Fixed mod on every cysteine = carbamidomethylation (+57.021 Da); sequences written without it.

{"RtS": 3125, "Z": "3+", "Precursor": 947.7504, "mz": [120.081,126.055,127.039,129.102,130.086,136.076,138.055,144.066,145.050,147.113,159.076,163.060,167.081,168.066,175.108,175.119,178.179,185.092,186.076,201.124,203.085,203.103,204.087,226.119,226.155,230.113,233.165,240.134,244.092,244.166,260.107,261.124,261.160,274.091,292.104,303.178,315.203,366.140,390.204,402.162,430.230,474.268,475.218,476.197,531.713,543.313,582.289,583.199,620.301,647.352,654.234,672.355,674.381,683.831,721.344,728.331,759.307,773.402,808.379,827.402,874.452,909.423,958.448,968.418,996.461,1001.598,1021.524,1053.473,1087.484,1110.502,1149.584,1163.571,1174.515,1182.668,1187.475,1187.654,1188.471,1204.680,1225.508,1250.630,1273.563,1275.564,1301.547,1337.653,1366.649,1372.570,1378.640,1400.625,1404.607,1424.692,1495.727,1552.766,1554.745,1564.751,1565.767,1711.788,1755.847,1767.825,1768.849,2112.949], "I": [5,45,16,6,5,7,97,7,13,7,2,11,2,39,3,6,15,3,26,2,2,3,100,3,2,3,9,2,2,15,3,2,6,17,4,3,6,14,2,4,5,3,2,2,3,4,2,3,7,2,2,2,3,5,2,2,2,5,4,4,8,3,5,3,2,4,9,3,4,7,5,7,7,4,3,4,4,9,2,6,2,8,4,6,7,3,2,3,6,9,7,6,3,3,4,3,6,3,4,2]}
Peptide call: SADVTTSPYVDTQN(+0.98)SYGGSTSTPSSSSR with an M+1 precursor
Probability correct: 0.55
Alternative assignments: SADVTTSPYVDTQ(+0.98)N(+0.98)SYGGSTSTPSSSSR (prob. 0.15); SADVTTSPYVDTQ(+0.98)NSYGGSTSTPSSSSR with an M+1 precursor (prob. 0.15); something else (prob. 0.15)
Deamidation and a 13C precursor both add about 1 Da.
Protein: Hamartin (Tsc1, Q9EP53)
Residues: 289-316
Precursor neutral mass: 2840.229 Da (M+1 peak)
Assignments (first sequence):
mz,ion
1275.564,y25-NH3^2
136.076,immonium Y
620.301,y6
1110.502,y12
175.119,y1
808.379,y8
909.423,y9
1053.473,y11
159.076,b2
721.344,y7
996.461,y10
1273.563,y13

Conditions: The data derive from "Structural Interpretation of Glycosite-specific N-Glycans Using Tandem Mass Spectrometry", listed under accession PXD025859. Sample conditions: organism: Mus musculus; material: brain; treatment: hexosaminidase. Cleavage enzyme: trypsin. Mass spectrometer: Orbitrap Fusion Lumos. Fragmentation method: HCD.